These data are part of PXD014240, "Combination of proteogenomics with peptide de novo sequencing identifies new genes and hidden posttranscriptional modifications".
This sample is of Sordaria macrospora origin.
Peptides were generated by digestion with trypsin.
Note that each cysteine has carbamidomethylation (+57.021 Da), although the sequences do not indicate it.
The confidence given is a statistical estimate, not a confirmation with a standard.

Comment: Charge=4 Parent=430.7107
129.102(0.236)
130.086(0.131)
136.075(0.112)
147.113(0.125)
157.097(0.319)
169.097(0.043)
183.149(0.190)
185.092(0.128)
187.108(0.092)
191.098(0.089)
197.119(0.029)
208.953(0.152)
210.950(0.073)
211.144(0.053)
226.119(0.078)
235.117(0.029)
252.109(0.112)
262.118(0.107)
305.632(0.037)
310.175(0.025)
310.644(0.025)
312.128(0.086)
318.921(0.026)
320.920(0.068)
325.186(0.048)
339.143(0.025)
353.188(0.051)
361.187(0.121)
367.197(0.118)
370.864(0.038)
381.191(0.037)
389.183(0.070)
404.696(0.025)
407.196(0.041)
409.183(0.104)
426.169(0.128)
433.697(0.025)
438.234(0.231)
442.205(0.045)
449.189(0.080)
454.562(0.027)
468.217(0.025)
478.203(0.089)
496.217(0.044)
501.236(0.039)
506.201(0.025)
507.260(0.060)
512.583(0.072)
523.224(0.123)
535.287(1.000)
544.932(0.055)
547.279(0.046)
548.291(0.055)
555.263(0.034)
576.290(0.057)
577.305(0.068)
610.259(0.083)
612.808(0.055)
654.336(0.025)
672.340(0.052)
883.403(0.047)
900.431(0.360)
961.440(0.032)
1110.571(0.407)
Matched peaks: 129.102 -> y1-H2O | 130.086 -> y1-NH3 | 136.075 -> imm(Y) | 147.113 -> y1 | 157.097 -> a2 | 169.097 -> internal-PA | 183.149 -> internal-PI-CO | 185.092 -> b2 | 211.144 -> internal-PI | 226.119 -> internal-PAG | 235.117 -> internal-HP | 252.109 -> internal-HN | 305.632 -> b6++ | 310.175 -> y2 | 312.128 -> internal-SSH | 325.186 -> internal-NPI | 339.143 -> internal-SHN | 367.197 -> y3 | 370.864 -> y10+++ | 389.183 -> internal-PAGY | 409.183 -> internal-PSSH | 426.169 -> internal-SSHN | 438.234 -> y4 | 442.205 -> y8-NH3++ | 454.562 -> y12+++ | 468.217 -> a5 | 478.203 -> b5-H2O | 496.217 -> b5 | 507.260 -> y9++ | 512.583 -> y14+++ | 523.224 -> internal-PSSHN | 535.287 -> y5 | 544.932 -> y15+++ | 547.279 -> y10-NH3++ | 576.290 -> internal-PINNH | 610.259 -> b6 | 612.808 -> y11++ | 672.340 -> y6 | 883.403 -> y8-NH3 | 900.431 -> y8 | 1110.571 -> y10
Peptide call: SPSSHNPINNHPAGYK (99%)
Modifications: none
Formula: C74H110N24O24
Monoisotopic mass: 1718.8125 Da
Precursor mass error: +0.7 ppm
Matched intensity: 80%
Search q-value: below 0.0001
Peptide ends: one end was not made by the enzyme